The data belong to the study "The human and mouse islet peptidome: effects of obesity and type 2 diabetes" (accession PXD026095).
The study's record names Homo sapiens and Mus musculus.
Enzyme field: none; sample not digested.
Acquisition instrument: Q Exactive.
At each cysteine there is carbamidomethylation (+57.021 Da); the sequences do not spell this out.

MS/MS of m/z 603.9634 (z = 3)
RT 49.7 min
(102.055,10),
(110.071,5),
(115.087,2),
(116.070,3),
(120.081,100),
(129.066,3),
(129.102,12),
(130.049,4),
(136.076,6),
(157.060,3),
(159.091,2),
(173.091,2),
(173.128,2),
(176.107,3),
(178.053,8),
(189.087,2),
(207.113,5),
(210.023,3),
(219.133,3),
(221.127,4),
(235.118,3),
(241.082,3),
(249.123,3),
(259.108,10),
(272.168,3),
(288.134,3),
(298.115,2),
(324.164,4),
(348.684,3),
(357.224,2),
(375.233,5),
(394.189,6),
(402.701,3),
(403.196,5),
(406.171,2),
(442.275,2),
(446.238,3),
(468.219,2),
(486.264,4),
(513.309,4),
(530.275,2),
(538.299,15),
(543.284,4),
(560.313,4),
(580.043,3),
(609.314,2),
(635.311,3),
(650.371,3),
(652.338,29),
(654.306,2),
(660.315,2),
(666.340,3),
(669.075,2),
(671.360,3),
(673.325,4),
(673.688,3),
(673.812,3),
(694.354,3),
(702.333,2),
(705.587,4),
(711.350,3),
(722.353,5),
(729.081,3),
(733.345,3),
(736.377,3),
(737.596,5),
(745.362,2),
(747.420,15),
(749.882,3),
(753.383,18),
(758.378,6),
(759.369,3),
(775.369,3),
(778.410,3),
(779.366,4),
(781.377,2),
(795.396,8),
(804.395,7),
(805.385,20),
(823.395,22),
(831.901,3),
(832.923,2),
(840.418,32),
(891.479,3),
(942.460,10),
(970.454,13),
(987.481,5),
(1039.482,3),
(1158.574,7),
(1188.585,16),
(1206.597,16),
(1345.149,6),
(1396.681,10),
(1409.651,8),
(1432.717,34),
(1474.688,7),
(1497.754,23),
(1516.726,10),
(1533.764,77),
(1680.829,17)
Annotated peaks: 102.055: a_1 | 120.081: imm(F) | 130.049: b_1 | 136.076: imm(Y) | 189.087: ST internal | 219.133: y_2 | 249.123: a_2 | 259.108: b_2-H2O | 357.224: y_3-H2O | 375.233: y_3 | 403.196: b_7-H2O^2 | 538.299: y_4 | 635.311: b_5 | 652.338: y_5 | 666.340: y_11^2 | 694.354: a_6 | 722.353: b_6 | 753.383: y_6 | 758.378: y_13-H2O^2 | 795.396: a_7 | 805.385: b_7-H2O | 823.395: b_7 | 831.901: y_14-H2O^2 | 840.418: y_7 | 942.460: a_8 | 970.454: b_8 | 987.481: y_8 | 1039.482: b_9-H2O | 1432.717: y_12 | 1516.726: y_13-NH3 | 1533.764: y_13 | 1680.829: y_14
Proposed sequence: [+42.0106]-SFTTRSTFSTNYRSL
Certainty: very strong
Other possibilities: none close
Mods: acetylation on the N-terminus | Formula: C79H120N22O27 | Monoisotopic mass: 1808.8693 Da | Error: -0.5 ppm | Backbone bonds with an ion: 13 of 14 | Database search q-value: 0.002 | Protein's organism: Homo sapiens | Observed mass: 1808.868 Da | Order not shown by the fragments: S14-L15